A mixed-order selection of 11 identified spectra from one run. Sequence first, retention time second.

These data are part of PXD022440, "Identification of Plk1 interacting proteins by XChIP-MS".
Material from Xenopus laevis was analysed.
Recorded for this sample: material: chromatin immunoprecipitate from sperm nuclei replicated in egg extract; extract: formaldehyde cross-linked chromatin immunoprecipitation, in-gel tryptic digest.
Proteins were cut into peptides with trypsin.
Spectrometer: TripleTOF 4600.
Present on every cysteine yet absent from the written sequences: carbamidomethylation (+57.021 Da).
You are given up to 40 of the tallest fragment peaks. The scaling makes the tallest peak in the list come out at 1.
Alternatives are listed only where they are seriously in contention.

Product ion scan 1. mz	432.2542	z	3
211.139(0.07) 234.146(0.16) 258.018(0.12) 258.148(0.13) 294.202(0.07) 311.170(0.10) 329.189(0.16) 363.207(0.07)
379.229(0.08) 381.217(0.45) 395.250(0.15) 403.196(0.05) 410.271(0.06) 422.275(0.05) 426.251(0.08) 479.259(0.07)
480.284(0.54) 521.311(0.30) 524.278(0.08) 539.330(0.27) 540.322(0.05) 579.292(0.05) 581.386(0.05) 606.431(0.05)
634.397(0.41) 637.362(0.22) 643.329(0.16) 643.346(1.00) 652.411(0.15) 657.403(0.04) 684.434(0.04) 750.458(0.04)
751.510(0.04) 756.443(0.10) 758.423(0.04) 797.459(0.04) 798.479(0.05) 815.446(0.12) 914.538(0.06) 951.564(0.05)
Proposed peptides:
1) EKPLALYVFSK 0.99
Fragment assignments:
mz,ion
234.146,y2
381.217,y3
480.284,y4
643.346,y5
756.443,y6
258.148,b2
539.330,b5
652.411,b6
914.538,b8
363.207,y3-H2O
521.311,b5-H2O
634.397,b6-H2O
797.459,b7-H2O
426.251,precursor-H2O^3+
657.403,internal PLALYV
Retention time: 93.2 min

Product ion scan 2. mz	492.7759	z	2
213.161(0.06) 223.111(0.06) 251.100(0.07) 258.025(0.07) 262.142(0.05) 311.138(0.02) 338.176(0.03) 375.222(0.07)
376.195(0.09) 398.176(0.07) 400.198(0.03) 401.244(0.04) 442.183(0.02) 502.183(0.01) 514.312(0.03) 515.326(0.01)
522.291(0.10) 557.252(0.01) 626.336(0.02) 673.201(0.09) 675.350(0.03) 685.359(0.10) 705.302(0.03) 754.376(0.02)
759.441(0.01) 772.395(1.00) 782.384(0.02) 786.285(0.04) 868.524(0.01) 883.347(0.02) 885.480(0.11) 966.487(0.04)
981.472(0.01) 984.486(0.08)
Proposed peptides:
1) VISYFLDK 0.99
Fragment assignments:
mz,ion
262.142,y2
375.222,y3
522.291,y4
685.359,y5
772.395,y6
885.480,y7
213.161,b2
754.376,y6-H2O
311.138,internal YF
398.176,internal SYF
Retention time: 88.9 min

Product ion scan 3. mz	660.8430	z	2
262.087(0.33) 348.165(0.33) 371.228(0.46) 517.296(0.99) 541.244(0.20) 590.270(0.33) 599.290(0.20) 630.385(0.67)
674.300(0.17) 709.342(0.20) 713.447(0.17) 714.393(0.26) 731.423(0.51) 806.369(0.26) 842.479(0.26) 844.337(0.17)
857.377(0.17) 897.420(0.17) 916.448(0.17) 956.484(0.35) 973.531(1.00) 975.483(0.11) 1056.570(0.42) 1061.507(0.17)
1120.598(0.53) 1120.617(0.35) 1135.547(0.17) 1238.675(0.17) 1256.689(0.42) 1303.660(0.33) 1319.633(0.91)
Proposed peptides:
1) SIM[Oxidation]NQTLEQIK 0.99
Fragment assignments:
mz,ion
517.296,y4
630.385,y5
731.423,y6
973.531,y8
348.165,b3
590.270,b5
1061.507,b9
371.228,y3-NH3
714.393,y6-NH3
1056.570,y9-CH4SO
262.087,internal M[Oxidation]N
Retention time: 61.1 min

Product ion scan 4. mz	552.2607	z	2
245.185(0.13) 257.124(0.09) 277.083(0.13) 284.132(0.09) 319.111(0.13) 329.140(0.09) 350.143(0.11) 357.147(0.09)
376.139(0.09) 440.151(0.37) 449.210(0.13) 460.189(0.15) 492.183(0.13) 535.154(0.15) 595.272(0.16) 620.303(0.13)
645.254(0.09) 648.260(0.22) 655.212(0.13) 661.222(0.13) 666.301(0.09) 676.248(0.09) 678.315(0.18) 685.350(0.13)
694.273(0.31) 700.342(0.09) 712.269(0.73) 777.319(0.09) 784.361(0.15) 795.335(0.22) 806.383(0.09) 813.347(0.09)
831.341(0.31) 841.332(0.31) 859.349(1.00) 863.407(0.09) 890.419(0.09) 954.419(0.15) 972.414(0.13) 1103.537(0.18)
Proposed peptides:
1) M[Oxidation]EYTGGGFLL 0.99
Fragment assignments:
mz,ion
245.185,y2
277.083,b2
440.151,b3
712.269,b7
972.414,b9
648.260,b7-CH4SO
795.335,b8-CH4SO
841.332,b8-H2O
954.419,b9-H2O
Retention time: 134.8 min

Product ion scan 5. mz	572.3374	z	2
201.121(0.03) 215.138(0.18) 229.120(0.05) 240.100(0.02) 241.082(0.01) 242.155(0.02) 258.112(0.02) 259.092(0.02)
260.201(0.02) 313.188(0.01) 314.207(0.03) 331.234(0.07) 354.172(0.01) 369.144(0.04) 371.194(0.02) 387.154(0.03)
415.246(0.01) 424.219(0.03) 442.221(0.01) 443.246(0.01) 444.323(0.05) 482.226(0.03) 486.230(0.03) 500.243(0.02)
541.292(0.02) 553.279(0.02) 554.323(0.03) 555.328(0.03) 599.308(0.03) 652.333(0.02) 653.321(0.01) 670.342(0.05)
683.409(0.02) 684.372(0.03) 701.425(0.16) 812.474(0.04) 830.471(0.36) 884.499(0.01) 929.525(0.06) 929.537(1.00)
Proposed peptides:
1) TIVEEQLALK 0.99
Fragment assignments:
mz,ion
260.201,y2
331.234,y3
444.323,y4
701.425,y6
830.471,y7
929.525,y8
215.138,b2
314.207,b3
443.246,b4
683.409,y6-H2O
313.188,internal QLA
371.194,internal EQL
Retention time: 82.1 min

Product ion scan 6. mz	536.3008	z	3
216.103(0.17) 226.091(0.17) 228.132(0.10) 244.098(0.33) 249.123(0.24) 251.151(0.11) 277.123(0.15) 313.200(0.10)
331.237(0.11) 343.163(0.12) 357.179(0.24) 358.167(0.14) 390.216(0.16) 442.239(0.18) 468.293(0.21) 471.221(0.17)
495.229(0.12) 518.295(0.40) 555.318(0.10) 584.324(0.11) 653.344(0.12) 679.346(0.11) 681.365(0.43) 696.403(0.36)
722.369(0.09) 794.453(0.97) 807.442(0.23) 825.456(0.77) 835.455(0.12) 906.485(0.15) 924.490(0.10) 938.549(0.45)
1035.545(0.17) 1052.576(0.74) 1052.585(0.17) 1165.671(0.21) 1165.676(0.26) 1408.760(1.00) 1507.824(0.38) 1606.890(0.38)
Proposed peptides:
1) VVNEINIEDLHLAK 0.99
Fragment assignments:
mz,ion
331.237,y3
468.293,y4
696.403,y6
825.456,y7
938.549,y8
1052.576,y9
1165.671,y10
1408.760,y12
1507.824,y13
442.239,b4
555.318,b5
807.442,y7-H2O
1035.545,y9-NH3
1606.890,precursor
251.151,internal LH
343.163,internal VNE
357.179,internal NEI
358.167,internal IED
471.221,internal NEIN
Retention time: 98.1 min

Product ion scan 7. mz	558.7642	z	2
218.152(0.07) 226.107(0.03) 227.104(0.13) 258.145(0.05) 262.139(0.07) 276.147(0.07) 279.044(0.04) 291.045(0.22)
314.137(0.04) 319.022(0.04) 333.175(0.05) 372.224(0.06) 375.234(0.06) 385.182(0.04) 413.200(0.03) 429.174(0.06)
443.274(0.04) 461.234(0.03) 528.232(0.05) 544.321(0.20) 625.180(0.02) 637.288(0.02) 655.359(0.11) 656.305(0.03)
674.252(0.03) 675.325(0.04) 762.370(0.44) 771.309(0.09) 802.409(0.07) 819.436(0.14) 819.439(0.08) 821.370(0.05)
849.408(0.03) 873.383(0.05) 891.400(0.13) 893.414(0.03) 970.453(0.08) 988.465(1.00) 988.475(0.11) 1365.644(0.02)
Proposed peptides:
1) GAPESDVQDAK 0.99
Fragment assignments:
mz,ion
218.152,y2
333.175,y3
461.234,y4
675.325,y6
762.370,y7
891.400,y8
988.465,y9
873.383,y8-H2O
970.453,y9-H2O
227.104,internal PE
528.232,internal PESDV
Retention time: 24.4 min

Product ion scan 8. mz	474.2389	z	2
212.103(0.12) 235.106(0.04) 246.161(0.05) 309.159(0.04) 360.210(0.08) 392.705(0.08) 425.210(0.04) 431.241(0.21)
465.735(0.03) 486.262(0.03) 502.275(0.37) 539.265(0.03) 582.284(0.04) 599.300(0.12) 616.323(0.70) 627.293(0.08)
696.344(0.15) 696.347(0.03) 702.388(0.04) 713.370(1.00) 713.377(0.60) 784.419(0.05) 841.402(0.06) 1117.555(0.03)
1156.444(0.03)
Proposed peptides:
1) YAPNAANAR 0.99
Fragment assignments:
mz,ion
431.241,y4
502.275,y5
616.323,y6
713.370,y7
784.419,y8
392.705,y8^2+
235.106,b2
599.300,y6-NH3
696.344,y7-NH3
212.103,internal PN
Retention time: 22.0 min

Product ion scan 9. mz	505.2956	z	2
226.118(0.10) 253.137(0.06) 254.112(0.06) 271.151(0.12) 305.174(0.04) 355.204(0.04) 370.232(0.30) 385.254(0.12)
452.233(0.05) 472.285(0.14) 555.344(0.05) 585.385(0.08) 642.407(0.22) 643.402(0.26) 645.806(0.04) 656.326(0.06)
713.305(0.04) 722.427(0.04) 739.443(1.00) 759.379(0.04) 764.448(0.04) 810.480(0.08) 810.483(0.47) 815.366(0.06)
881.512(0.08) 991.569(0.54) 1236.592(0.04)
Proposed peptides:
1) QAAPGLSPLR 0.99
Fragment assignments:
mz,ion
385.254,y3
472.285,y4
739.443,y7
370.232,y7^2+
810.483,y8
881.512,y9
722.427,y7-NH3
254.112,b3-NH3
226.118,internal APG
Retention time: 61.7 min

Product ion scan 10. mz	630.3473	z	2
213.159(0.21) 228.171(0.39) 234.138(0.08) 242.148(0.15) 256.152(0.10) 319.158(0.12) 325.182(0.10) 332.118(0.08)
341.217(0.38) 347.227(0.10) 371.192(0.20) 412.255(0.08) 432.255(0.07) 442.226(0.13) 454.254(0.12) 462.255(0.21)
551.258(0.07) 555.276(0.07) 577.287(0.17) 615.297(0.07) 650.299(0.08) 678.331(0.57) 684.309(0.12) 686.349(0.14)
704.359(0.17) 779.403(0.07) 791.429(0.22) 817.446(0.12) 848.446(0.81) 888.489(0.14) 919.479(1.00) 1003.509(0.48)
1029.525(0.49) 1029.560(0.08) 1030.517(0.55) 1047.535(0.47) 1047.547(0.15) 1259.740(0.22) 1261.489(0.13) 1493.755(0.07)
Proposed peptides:
1) VLQAGLTDDLSK 0.99
Fragment assignments:
mz,ion
347.227,y3
462.255,y4
577.287,y5
678.331,y6
791.429,y7
848.446,y8
919.479,y9
1047.535,y10
213.159,b2
341.217,b3
412.255,b4
1029.525,y10-H2O
1030.517,y10-NH3
242.148,internal LQ
Retention time: 77.5 min

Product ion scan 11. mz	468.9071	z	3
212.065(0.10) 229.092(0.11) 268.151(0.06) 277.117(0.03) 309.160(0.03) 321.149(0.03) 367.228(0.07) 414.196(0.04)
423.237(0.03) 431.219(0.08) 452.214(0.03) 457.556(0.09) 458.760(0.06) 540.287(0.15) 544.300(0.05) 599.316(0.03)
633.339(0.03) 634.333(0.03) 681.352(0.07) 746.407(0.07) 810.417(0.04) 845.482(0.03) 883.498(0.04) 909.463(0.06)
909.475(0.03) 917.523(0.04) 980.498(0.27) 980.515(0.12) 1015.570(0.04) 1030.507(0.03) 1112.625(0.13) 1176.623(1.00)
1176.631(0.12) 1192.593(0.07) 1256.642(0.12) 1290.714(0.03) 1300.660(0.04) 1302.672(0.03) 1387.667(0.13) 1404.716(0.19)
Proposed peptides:
1) NNPVAVEHIHM[Oxidation]K 0.99
Fragment assignments:
mz,ion
544.300,y4
681.352,y5
909.463,y7
980.498,y8
540.287,y9^2+
1176.623,y10
229.092,b2
431.219,b8^2+
1015.570,y9-CH4SO
1112.625,y10-CH4SO
212.065,b2-NH3
1404.716,precursor
633.339,internal PVAVEH
Retention time: 25.1 min